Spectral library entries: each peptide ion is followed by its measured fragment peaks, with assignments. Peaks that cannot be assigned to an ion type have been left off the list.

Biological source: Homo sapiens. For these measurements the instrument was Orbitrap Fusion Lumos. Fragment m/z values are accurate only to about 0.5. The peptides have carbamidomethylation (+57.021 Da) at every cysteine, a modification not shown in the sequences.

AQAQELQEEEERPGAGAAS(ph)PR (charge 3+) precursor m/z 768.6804
183.05   44 [b2-NH3]
200.13   90 [b2]
254.21   32 [y2-H2O or b3-NH3]
271.19   29 [b3]
272.14   100 [y2]
439.28   15 [y3]
639.27   13 [y12++]
702.51   31 [y19+++]
709.41   12 [y7]
840.11   42 [y16-H3PO4++]
904.53   58 [y17-H3PO4++]
953.67   27 [y17++]
1004.31   79 [y19-H3PO4++]
1053.26   58 [y19++]
Chance of being right: 99%